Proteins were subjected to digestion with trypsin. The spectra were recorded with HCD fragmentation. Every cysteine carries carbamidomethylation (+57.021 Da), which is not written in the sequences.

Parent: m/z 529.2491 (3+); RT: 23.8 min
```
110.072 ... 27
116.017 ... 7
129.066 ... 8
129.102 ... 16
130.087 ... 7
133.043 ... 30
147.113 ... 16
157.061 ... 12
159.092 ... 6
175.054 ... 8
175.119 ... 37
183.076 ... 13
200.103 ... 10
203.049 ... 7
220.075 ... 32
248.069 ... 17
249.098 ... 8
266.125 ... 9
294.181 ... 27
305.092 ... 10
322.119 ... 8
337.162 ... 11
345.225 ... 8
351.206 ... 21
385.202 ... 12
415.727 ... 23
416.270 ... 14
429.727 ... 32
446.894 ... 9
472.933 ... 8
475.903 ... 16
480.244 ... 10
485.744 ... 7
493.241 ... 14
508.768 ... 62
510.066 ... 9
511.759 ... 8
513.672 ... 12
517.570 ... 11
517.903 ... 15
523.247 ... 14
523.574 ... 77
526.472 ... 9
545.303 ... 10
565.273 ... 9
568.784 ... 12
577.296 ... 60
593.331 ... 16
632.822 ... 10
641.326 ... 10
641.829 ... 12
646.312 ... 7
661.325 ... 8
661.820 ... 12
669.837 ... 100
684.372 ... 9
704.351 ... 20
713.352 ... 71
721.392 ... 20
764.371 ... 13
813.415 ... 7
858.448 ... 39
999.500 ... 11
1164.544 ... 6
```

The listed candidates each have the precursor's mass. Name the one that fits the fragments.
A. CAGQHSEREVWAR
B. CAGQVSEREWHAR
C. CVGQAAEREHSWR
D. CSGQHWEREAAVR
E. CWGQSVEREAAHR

(D)

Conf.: high
Peaks accounted for: 110.072 [Imm-H] | 133.043 [a1] | 159.092 [Imm-W] | 175.119 [y1] | 220.075 [a2] | 248.069 [b2] | 266.125 [internal QH] | 305.092 [b3] | 345.225 [y3] | 351.206 [y6 2+] | 415.727 [y7 2+] | 446.894 [y11 3+] | 475.903 [y12 3+] | 508.768 [y8 2+] | 523.247 [prec-H2O 3+] | 523.574 [prec-NH3 3+] | 545.303 [y5] | 568.784 [y9-NH3 2+] | 577.296 [y9 2+] | 641.326 [y10 2+] | 641.829 [y10 2+ M+1] | 661.325 [y11-NH3 2+] | 669.837 [y11 2+] | 684.372 [y6-NH3] | 704.351 [y12-H2O 2+] | 713.352 [y12 2+] | 813.415 [y7-NH3] | 999.500 [y8-NH3]